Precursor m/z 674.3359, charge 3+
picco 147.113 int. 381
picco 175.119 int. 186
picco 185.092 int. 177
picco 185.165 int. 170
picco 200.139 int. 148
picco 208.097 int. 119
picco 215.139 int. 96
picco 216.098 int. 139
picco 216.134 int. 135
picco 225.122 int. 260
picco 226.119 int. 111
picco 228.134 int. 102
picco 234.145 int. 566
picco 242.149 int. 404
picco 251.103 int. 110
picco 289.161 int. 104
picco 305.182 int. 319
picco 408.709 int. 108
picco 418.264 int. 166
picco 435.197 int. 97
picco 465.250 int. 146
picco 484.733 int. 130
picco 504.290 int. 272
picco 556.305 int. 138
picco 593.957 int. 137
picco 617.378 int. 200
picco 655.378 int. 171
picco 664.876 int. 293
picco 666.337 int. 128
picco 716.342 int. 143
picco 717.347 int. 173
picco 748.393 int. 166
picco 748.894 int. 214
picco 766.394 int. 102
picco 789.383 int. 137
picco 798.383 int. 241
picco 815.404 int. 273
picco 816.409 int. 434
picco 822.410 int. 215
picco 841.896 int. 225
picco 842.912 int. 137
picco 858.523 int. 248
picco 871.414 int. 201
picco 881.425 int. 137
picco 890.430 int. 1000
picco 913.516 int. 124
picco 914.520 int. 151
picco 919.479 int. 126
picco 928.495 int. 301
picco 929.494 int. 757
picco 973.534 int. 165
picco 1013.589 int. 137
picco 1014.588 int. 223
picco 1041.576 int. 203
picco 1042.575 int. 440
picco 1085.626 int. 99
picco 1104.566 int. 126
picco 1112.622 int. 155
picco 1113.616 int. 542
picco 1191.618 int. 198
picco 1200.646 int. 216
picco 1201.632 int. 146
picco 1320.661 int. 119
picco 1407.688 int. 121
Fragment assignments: 175.119 y(1); 289.161 y(2); 504.290 y(4); 617.378 y(5); 858.523 y(7); 973.534 y(8); 1104.566 y(9); 1191.618 y(10); 1320.661 y(11); 1407.688 y(12); 798.383 y(14)(2+); 841.896 y(15)(2+); 890.430 y(16)(2+); 593.957 y(16)(3+); 242.149 b(2); 789.383 y(14)-H2O(2+); 881.425 y(16)-H2O(2+); 225.122 b(2)-NH3
Proposed peptide: LQPSSTSESMDQLLSKNR (prob. 0.99)
Mods: none
Molecular formula: C82H141N25O32S
Calculated mass: 2019.9895 Da
Error: -1.8 ppm
Protein: Ataxin-2 (Atxn2, O70305)
Protein positions: 775-792
Taxon: Mus musculus
Order not shown by the fragments: L1-Q2, S5-T6, Q12-L13, S15-K16
Probable co-eluting peptide: VRAEMEVLLASK, charge 2, m/z 673.38; its peaks: 147.113 y(1); 234.145 y(2); 305.182 y(3); 418.264 y(4); 716.342 b(6); 815.404 b(7); 928.495 b(8); 1041.576 b(9)

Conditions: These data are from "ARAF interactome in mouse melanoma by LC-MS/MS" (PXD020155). Sample from Mus musculus. The study asks which proteins bind ARAF in NRAS-mutated mouse melanoma cells. Endogenous ARAF was immunoprecipitated from ARAF-only cells (BRAF and CRAF double knockout, 5 replicates) and from control cells with shRNA knockdown of ARAF (4 replicates). The immune complexes were compared by label-free quantitative LC-MS/MS. Conditions of this sample: strain: NRAS-mutated mouse melanoma cells; material: cultured melanoma cells; medium: HAM F-12 with 10% fetal bovine serum; extract: anti-ARAF immunoprecipitation, on-bead tryptic digest. The digest was prepared with trypsin. Run on Q Exactive HF-X, fragmented with HCD.